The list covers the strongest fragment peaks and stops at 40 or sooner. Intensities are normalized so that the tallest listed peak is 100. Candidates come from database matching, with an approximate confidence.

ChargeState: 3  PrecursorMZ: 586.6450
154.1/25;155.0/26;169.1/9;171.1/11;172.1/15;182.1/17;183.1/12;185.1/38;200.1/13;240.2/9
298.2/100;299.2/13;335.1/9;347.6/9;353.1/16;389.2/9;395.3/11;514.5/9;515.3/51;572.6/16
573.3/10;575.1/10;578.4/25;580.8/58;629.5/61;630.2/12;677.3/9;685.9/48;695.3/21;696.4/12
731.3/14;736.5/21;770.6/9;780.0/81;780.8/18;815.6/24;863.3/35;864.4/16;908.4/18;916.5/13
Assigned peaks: 780.0: y(13)++, 629.5: y(10)++, 515.3: y(8)++, 685.9: y(11)++, 185.1: y(1), 863.3: y(7), 815.6: y(14)++, 695.3: y(5), 736.5: y(12)++, 182.1: b(2)-H2O, 864.4: y(7) 13C, 572.6: y(9)++ or b(11)-NH3++, 172.1: a(2), 200.1: b(2), 696.4: y(5) 13C
Likeliest peptide: QASTLIDR[+10.0083]PAPHFER[+10.0083], near certain
Formula: C64[13C]12H120N16[15N]8O23; Monoisotopic mass: 1756.9124 Da; Mass error: +0.5 ppm; Explained intensity: 50%

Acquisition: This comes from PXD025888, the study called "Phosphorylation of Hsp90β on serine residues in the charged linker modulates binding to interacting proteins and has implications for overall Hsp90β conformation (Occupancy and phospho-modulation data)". Organism: Homo sapiens. The experiment used Orbitrap Fusion as its mass spectrometer. Fragments were measured at unit resolution, so match them within 0.5 m/z.